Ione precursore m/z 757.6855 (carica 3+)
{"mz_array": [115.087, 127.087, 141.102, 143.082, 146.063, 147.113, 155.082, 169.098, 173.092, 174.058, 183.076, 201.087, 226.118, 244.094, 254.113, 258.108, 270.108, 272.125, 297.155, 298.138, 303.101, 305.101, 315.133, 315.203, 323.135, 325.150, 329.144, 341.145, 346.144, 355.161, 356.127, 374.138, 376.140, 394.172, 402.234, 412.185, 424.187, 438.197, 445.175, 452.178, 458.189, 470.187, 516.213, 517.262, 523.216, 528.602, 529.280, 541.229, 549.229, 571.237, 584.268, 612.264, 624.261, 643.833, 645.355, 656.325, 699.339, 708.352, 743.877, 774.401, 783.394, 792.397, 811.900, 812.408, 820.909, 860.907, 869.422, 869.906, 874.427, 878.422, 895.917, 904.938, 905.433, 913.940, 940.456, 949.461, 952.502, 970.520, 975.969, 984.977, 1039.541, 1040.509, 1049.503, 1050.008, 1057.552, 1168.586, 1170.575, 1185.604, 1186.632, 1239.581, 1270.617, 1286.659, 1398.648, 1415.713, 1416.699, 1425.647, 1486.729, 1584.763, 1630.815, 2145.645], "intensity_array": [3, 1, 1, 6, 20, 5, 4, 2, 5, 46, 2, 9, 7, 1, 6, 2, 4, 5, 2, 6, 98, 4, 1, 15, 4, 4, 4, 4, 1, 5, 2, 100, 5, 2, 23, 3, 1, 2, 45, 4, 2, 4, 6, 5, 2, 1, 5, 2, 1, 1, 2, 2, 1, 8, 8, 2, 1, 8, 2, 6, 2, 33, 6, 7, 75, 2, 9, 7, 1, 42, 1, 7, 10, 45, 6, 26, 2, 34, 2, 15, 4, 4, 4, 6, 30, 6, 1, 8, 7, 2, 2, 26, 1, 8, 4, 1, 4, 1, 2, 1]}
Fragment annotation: 147.11 y1 +K, 315.20 y3 +PA, 402.23 y4 +S, 517.26 y5 +D, 645.36 y6 +K, 774.40 y7 +E, 970.52 y9 +PV, 1057.55 y10 +S, 529.28 y10^2, 1185.60 y11 +Q, 1286.66 y12 +T, 643.83 y12^2, 1415.71 y13 +E, 708.35 y13^2, 1486.73 y14 +A, 743.88 y14^2, 792.40 y15^2 +P, 820.91 y16^2 +G, 878.42 y17^2 +D, 913.94 y18^2 +A, 949.46 y19^2 +A, 984.98 y20^2 +A, 1049.50 y21^2 +E, 174.06 b1 +(ac)-M, 303.10 b2 +E, 374.14 b3 +A, 445.18 b4 +A, 516.21 b5 +A, 952.50 y9-H2O, 1039.54 y10-H2O, 1168.59 y11-NH3, 783.39 y15-H2O^2, 811.90 y16-H2O^2, 869.42 y17-H2O^2, 869.91 y17-NH3^2, 904.94 y18-H2O^2, 905.43 y18-NH3^2, 940.46 y19-H2O^2, 975.97 y20-H2O^2, 356.13 b3-H2O, 146.06 a1, 346.14 a3, 115.09 internal-AA-CO, 127.09 internal-GP-CO, 141.10 internal-PA-CO, 143.08 internal-AA, 155.08 internal-GP, 169.10 internal-PA, 173.09 internal-EA-CO, 183.08 internal-EA-H2O, 201.09 internal-EA, 226.12 internal-GPA, 244.09 internal-ADG, 254.11 internal-EAA-H2O, 258.11 internal-AAD, 270.11 internal-DGP, 272.13 internal-EAA, 298.14 internal-PAE, 315.13 internal-AADG, 329.14 internal-AAAD, 341.15 internal-ADGP, 355.16 internal-GPAE, 656.33 internal-PVEKDS, 812.41 y16-H2O^2 13C, 1050.01 y21^2 13C
Possible identities:
  (ac)-MEAAADGPAETQSPVEKDSPAK	very strong, 99%
Elemental formula: C94H151N25O38S; Calculated monoisotopic mass: 2270.0373 Da; Precursor mass error: -1.1 ppm; Matched intensity: 92%; Neutral mass: 2270.035 Da; Stretches of unproven order: P14-V15, P20-A21

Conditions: Taxonomy: Homo sapiens. The enzyme used for digestion was trypsin. For these spectra the fragmentation method was HCD.